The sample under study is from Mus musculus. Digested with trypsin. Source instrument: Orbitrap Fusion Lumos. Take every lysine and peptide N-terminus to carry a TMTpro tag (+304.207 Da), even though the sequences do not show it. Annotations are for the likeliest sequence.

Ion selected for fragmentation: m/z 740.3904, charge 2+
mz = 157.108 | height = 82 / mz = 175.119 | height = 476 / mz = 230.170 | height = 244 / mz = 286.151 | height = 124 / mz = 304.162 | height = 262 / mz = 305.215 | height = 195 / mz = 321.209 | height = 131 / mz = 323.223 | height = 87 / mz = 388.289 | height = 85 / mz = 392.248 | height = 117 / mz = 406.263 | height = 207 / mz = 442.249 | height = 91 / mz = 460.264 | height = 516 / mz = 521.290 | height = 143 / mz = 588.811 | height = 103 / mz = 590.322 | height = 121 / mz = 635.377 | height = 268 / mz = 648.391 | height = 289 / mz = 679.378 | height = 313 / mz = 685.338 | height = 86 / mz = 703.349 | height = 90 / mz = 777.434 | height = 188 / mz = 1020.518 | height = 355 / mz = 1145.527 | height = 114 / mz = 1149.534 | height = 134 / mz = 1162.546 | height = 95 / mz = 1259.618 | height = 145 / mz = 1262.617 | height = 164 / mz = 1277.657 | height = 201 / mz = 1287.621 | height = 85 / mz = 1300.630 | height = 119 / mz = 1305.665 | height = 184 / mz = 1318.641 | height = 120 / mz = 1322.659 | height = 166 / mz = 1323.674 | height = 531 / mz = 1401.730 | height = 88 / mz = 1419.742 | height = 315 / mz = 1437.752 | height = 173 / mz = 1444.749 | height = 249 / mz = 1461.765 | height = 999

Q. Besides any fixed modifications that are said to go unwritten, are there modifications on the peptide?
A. None to report.

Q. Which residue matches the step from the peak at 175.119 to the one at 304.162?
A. Between the peaks lies a gap of 129.043, matching glutamate (E), for which the residue mass is 129.043.

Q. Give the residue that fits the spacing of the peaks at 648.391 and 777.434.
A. A residue mass of 129.043, that of glutamate (E), matches the observed gap of 129.043.

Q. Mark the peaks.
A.
y1 +R: 175.119
y2 +E: 304.162
y3 +R: 460.264
y6 +AGD: 703.349
b1 +T: 406.263
b3 +LE: 648.391
b4 +E: 777.434
b7 +AGD: 1020.518
b8++ +R: 588.811
b9 +E: 1305.665
y1-H2O: 157.108
y2-H2O: 286.151
y3-H2O: 442.249
y6-H2O: 685.338
cleaved tag: 305.215

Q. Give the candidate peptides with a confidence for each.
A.
#1 TLEEAGDRER (99%)

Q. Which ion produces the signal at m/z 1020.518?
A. The peak at m/z 1020.518 is assigned to b7, which represents the first 7 residues (TLEEAGD), charge 1+.

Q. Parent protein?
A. AHNAK nucleoprotein 2 (Ahnak2, A0A7N9VR94), residues 225 to 234.

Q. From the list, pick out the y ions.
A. y1, y2, y3 and y6.

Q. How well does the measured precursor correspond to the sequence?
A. +0.9 ppm, based on a calculated m/z of 740.3898.